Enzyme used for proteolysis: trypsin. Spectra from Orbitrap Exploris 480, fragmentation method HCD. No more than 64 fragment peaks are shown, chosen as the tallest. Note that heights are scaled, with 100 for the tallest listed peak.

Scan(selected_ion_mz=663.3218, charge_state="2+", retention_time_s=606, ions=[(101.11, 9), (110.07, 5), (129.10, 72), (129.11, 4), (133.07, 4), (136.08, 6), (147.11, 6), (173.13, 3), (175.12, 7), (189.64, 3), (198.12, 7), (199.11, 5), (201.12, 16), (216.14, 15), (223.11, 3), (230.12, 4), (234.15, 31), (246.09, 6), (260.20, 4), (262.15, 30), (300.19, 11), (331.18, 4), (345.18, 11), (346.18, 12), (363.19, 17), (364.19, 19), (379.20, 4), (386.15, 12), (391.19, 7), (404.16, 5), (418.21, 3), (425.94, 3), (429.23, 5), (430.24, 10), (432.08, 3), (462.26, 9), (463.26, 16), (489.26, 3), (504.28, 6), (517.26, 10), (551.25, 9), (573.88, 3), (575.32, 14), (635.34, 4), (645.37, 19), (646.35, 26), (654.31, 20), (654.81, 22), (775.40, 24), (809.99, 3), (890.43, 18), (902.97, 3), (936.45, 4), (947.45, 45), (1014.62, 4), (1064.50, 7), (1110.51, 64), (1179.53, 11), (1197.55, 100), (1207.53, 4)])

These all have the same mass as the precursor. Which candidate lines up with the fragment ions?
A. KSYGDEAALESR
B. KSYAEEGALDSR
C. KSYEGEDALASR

Choose A, KSYGDEAALESR. Tally of matched b and y ions: 15 for A, 8 for B and 8 for C.

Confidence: firm
Peak assignments: y1 at 175.12, y2 at 262.15, y3 at 391.19, y4 at 504.28, y5 at 575.32, y6 at 646.35, y7 at 775.40, y8 at 890.43, y9 at 947.45, y10 at 1110.51, y11 at 1197.55, b2 at 216.14, b3 at 379.20, b5 at 551.25, b10 at 1064.50, y11-H2O at 1179.53, b2-H2O at 198.12, b2-NH3 at 199.11, a1 at 101.11, precursor-H2O²⁺ at 654.31, precursor-NH3²⁺ at 654.81, Imm-R at 129.11, Imm-Y at 136.08